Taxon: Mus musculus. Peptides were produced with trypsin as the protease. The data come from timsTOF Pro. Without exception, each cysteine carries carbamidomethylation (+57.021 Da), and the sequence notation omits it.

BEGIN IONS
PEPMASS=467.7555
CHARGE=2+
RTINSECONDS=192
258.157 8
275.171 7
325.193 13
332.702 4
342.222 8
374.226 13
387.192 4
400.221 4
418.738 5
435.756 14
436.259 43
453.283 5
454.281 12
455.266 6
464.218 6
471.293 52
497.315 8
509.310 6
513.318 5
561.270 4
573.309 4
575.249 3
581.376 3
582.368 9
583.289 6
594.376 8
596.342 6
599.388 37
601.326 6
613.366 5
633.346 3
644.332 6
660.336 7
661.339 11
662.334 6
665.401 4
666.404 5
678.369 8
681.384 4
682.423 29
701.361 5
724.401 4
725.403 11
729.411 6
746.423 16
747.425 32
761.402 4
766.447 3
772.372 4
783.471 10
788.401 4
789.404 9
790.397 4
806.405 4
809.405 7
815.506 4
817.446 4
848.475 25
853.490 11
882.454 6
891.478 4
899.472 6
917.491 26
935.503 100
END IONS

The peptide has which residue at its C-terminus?
K, that is, lysine.

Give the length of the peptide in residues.
It has 8 residues.

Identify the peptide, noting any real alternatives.
STM(+15.99)KPVQK
Confidence: 99%
Alternatives: nothing close

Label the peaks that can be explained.
275.171 [y2] | 400.221 [b4-CH4SO] | 435.756 [precursor-CH4SO^2+] | 453.283 [y4-H2O] | 464.218 [b4] | 471.293 [y4] | 561.270 [b5] | 596.342 [b6-CH4SO] | 599.388 [y5] | 660.336 [b6] | 682.423 [y6-CH4SO] | 724.401 [b7-CH4SO] | 746.423 [y6] | 783.471 [y7-CH4SO] | 788.401 [b7]

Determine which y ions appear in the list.
y2, y4, y5 and y6.